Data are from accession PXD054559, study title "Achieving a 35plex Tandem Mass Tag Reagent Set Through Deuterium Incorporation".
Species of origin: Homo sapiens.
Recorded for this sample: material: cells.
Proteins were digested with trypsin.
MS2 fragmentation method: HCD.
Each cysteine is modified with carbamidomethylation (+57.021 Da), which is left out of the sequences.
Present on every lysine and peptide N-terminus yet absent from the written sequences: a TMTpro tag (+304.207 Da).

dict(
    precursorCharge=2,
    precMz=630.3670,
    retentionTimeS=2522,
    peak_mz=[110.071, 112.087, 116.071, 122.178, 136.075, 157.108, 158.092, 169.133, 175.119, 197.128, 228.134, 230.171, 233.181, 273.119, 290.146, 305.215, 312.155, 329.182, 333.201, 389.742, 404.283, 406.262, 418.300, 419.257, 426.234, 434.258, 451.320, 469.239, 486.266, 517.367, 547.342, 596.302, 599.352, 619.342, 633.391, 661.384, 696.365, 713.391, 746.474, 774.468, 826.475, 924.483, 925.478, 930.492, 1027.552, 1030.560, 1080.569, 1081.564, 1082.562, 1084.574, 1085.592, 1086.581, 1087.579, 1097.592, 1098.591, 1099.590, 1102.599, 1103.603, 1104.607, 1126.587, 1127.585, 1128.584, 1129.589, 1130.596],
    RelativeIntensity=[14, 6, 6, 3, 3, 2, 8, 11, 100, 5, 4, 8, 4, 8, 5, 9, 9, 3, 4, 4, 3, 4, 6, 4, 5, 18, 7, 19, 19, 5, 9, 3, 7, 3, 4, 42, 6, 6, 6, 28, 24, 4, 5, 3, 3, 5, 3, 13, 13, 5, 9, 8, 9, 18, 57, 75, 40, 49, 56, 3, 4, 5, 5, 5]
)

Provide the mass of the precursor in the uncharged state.
The m/z less the proton mass (1.00728), all multiplied by 2, is 1258.719 Da.

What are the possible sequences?
ELNLPVDR (99%)

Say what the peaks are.
112.087 -> Imm-R-NH3; 157.108 -> y1-H2O; 158.092 -> y1-NH3; 175.119 -> y1; 273.119 -> y2-NH3; 290.146 -> y2; 305.215 -> whole tag; 312.155 -> internal PVD; 406.262 -> a1; 434.258 -> b1; 469.239 -> y4-NH3; 486.266 -> y4; 547.342 -> b2; 599.352 -> y5; 633.391 -> a3; 661.384 -> b3; 696.365 -> y6-NH3; 713.391 -> y6; 746.474 -> a4; 774.468 -> b4; 826.475 -> y7

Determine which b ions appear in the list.
b1, b2, b3 and b4.

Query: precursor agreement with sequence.
Calc. m/z 630.3676, error -0.9 ppm.

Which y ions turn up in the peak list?
y1, y2, y4, y5, y6 and y7.